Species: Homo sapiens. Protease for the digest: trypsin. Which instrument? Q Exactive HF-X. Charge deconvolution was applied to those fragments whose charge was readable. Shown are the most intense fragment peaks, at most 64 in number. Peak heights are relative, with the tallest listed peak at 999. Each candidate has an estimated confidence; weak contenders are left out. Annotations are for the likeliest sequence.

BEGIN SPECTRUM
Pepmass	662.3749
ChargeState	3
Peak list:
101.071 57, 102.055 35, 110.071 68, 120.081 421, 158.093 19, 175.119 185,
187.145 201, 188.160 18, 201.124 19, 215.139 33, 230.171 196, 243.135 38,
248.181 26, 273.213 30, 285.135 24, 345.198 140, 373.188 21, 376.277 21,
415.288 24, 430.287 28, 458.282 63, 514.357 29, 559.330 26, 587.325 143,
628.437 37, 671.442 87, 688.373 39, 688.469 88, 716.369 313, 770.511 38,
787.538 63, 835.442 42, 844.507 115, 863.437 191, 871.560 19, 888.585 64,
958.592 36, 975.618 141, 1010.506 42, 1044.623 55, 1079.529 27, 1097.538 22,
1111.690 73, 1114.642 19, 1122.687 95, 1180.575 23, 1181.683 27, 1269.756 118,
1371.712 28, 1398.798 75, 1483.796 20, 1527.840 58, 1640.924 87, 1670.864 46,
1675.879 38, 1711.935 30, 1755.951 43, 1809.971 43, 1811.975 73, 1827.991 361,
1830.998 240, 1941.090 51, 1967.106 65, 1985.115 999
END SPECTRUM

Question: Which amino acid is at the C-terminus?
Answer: The residue is arginine (R).

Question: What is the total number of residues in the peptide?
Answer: Peptide length = 13 residues.

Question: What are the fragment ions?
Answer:
y1: 175.119
y4: 688.469
y5: 787.538
y6: 888.585
y7: 975.618
y8: 1122.687
y9: 1269.756
y10: 1398.798
y11: 1527.840
y12: 1640.924
b1: 345.198
b2: 458.282
b3: 587.325
b4: 716.369
b5: 863.437
b6: 1010.506
b7: 1097.538
b11: 1711.935
y1-NH3: 158.093
y4-NH3: 671.442
y5-NH3: 770.511
y6-NH3: 871.560
y7-NH3: 958.592
b7-H2O: 1079.529
b8-H2O: 1180.575
a2: 430.287
a3: 559.330
a4: 688.373
a5: 835.442
precursor: 1985.115
internal-TV: 201.124
internal-LE-CO: 215.139
internal-LE: 243.135
internal-GK[TMT6plex]: 415.288
internal-VGK[TMT6plex]: 514.357
Imm-E: 102.055
Imm-F: 120.081
tag ion: 230.171

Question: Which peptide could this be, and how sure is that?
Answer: [TMT6plex]-DLEEFFSTVGK[TMT6plex]VR [0.99]

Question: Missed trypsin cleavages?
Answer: Missed after K11; count 1.

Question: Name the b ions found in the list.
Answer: b1, b2, b3, b4, b5, b6, b7 and b11.

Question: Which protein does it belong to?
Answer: RNA-binding protein 39 (RBM39, Q14498), residues 168 to 180.

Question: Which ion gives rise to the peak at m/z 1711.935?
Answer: The annotation at m/z 1711.935 is b11, which stands for the first 11 residues (DLEEFFSTVGK), charge 1+.